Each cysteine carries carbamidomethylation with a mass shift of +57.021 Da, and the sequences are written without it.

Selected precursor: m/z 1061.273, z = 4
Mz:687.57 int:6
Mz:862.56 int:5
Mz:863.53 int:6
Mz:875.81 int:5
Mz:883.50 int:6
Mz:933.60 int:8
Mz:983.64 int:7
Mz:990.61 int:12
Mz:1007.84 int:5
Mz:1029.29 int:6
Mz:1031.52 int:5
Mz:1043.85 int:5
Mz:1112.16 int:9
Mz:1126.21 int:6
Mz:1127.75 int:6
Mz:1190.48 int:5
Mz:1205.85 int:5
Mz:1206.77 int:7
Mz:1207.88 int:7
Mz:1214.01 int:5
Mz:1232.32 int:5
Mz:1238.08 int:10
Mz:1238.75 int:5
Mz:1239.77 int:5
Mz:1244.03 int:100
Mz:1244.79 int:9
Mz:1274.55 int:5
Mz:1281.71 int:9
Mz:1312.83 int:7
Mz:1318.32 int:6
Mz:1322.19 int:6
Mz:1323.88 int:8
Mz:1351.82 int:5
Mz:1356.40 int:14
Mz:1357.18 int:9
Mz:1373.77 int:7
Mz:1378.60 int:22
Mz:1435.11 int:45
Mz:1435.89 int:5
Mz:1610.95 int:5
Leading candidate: RM[+15.9949]N[+0.9840]IFEASQPNFLEQLDLSKYTLLPNTAGASTAEEAVR
Probability correct: 20%
Alternative assignments: RM[+15.9949]NIFEASQPN[+0.9840]FLEQLDLSKYTLLPNTAGASTAEEAVR, 20%; RM[+15.9949]NIFEASQ[+0.9840]PNFLEQLDLSKYTLLPNTAGASTAEEAVR, 20%; RM[+15.9949]NIFEASQPNFLEQ[+0.9840]LDLSKYTLLPNTAGASTAEEAVR, 10%
The peaks do not settle the modification site.
Precursor neutral mass: 4241.063 Da
Peak annotations for the leading candidate:
1435.11 → b24++
1378.60 → b23++
990.61 → y10+
1238.08 → y34+++
933.60 → y9+
1373.77 → y14+
1322.19 → b22++
687.57 → y14++
1126.21 → b19++

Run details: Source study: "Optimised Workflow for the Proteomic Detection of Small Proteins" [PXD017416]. Sample species: Bacillus subtilis subsp. subtilis str. 168. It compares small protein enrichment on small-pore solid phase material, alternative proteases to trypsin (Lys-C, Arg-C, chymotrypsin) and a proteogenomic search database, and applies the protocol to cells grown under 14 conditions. Recorded for this sample: strain: 168 trp+; material: cells (intracellular proteins); extract: Arg-C digest; method: LTQ Orbitrap Elite, CID. The proteins had been digested by trypsin. Fragmentation: CID. Fragment m/z values are accurate only to about 0.5.